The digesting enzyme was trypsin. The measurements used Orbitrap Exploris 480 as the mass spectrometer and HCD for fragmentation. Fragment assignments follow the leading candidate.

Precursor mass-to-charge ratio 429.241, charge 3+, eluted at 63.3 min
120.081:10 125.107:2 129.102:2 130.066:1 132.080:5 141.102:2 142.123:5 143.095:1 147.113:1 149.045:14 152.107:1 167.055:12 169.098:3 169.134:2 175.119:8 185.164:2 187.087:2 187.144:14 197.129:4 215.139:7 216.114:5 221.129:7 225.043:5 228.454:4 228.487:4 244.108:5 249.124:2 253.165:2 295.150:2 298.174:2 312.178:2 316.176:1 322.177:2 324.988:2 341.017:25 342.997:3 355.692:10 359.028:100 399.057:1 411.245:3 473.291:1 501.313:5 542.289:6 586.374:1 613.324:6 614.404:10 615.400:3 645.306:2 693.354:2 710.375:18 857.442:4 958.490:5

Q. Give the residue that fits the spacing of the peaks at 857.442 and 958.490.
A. For a gap of 101.048, the match is threonine (T), with residue mass 101.048.

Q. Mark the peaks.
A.
y1 175.119
y2 312.178
y3 411.245
y4 542.289
y5 613.324
y6 710.375
y6++ 355.692
y7 857.442
y8 958.490
b2 215.139
y2-NH3 295.150
y6-NH3 693.354
b2-H2O 197.129
a2 187.144
Imm-F 120.081

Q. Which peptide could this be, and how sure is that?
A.
* LTITFPAMVHR	0.99

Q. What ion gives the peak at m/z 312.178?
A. Ion: y2. m/z: 312.178. Corresponds to the last 2 residues (HR), charge 1+.

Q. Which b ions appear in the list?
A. b2.